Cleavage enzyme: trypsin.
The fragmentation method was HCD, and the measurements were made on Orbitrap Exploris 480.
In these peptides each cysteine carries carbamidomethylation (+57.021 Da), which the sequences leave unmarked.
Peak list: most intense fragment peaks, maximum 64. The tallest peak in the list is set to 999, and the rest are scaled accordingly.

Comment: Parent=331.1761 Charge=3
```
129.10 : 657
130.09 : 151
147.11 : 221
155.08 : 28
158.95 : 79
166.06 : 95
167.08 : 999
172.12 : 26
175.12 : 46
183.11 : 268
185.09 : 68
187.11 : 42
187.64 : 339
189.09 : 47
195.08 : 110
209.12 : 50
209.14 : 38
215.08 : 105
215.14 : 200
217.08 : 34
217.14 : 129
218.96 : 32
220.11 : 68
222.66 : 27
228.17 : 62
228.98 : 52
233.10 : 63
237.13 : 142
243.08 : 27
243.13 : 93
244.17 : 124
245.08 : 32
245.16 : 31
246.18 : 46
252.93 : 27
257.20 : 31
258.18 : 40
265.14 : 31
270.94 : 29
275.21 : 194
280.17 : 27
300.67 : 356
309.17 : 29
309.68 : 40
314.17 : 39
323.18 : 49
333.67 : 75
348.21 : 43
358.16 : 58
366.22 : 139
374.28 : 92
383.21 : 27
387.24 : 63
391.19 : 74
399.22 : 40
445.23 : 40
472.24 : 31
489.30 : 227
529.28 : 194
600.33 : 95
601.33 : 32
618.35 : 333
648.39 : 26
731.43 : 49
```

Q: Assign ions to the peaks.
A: 129.10: y1-H2O | 130.09: y1-NH3 | 147.11: y1 | 187.64: y3²⁺ | 233.10: a2 | 243.08: b2-H2O | 245.16: y4²⁺ | 257.20: y2-H2O | 258.18: y2-NH3 | 275.21: y2 | 300.67: y5-H2O²⁺ | 309.68: y5²⁺ | 358.16: int(LED) | 366.22: y6²⁺ | 374.28: y3 | 472.24: int(EDVK) | 489.30: y4 | 600.33: y5-H2O | 618.35: y5 | 731.43: y6

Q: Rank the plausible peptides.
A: EMLEDVKK
Confidence in the match: secure, 99%

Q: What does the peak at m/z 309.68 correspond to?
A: m/z 309.68 represents y5²⁺, namely the last 5 residues (EDVKK), charge 2+.